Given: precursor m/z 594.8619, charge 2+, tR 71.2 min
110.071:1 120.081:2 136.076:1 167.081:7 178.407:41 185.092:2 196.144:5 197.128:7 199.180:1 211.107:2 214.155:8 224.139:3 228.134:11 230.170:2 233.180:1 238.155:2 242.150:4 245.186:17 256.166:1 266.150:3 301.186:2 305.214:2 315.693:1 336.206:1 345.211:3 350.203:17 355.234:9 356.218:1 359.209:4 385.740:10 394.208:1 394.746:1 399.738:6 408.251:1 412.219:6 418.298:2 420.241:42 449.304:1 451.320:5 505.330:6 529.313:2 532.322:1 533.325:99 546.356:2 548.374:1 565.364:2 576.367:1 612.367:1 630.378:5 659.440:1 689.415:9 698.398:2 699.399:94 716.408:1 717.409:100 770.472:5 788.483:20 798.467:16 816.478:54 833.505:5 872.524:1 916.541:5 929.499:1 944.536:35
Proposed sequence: [+304.2071]-DLPSVQLL
Match confidence: strong
PTMs: a TMTpro tag on the N-terminus
Elemental formula: C48[13C]7H94N10[15N]2O16
Monoisotopic mass: 1187.7086 Da
Explained intensity: 78%
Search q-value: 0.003
Observed mass: 1187.709 Da
Peptide ends: one end was not made by the enzyme
Order taken from the database: none
Fragment assignments:
y2 245.186
b1 420.241
b2 533.325
b3 630.378
b4 717.409
b5 816.478
b6 944.536
y3-H2O 355.234
y3-NH3 356.218
b3-H2O 612.367
b4-H2O 699.399
b5-H2O 798.467
a2 505.330
a4 689.415
a5 788.483
a6 916.541
PS-H2O internal 167.081
PS internal 185.092
QL-CO internal 214.155
VQ internal 228.134
QL internal 242.150
PSVQ internal 412.219
tag ion 305.214

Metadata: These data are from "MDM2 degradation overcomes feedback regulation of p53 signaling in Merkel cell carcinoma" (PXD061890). organism=Homo sapiens. Digestion was done with trypsin. Fragment spectra were generated by HCD and measured on Orbitrap Fusion Lumos.